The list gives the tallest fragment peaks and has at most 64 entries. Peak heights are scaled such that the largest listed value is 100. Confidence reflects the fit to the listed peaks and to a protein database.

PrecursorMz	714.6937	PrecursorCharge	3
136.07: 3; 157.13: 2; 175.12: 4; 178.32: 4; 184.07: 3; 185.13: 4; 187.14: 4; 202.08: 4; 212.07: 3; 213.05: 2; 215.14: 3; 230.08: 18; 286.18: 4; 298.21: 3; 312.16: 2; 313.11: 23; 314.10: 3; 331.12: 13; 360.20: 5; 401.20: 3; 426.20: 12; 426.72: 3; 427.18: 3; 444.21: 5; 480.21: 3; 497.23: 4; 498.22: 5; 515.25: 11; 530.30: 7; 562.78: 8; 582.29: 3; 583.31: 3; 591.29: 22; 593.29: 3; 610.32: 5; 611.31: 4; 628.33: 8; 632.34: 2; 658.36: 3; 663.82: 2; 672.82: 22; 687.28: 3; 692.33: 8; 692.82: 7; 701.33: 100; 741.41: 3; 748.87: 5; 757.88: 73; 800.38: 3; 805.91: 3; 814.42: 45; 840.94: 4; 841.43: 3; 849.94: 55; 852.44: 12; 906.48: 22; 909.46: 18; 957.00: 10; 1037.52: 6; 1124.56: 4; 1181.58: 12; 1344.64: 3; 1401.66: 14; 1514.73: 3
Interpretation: NDTLALIGYGSQGHGQGLNAR (prob. 99%)
Formula: C90H144N30O31; Calculated monoisotopic mass: 2141.0614 Da; Explained intensity: 96%; Bonds covered: 16 of 20; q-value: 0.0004
Interpreted peaks:
imm. Y	136.07
int(LA-28)	157.13
y1	175.12
int(LA)	185.13
int(TL-28)	187.14
a2	202.08
b2-18	212.07
b2-17	213.05
int(TL)	215.14
b2	230.08
int(TLA)	286.18
int(LAL)	298.21
b3-18	313.11
b3-17	314.10
b3	331.12
y3	360.20
int(DTLA)	401.20
b4-18	426.20
y8^2+	426.72
b4-17	427.18
b4	444.21
b5-18	497.23
b5-17	498.22
b5	515.25
y5	530.30
y11^2+	562.78
y12-18^2+	582.29
y12^2+	591.29
b6-18	610.32
b6-17	611.31
b6	628.33
y6	658.36
y13-18^2+	663.82
y13^2+	672.82
y14-18^2+	692.33
y14-17^2+	692.82
y14^2+	701.33
b7	741.41
y15-18^2+	748.87
y15^2+	757.88
y16-17^2+	805.91
y16^2+	814.42
y17-18^2+	840.94
y17-17^2+	841.43
y17^2+	849.94
y8	852.44
y18^2+	906.48
y9	909.46
y19^2+	957.00
y10	1037.52
y11	1124.56
y12	1181.58
y13	1344.64
y14	1401.66

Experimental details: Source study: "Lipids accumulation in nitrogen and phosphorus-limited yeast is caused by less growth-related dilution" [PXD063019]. Organisms in this study: Yarrowia lipolytica and Rhodotorula toruloides. Sample conditions: strain: IFO0880; material: cells; method: label-free data-dependent acquisition, Orbitrap Fusion Lumos. Protease used: trypsin. Fragmented using HCD.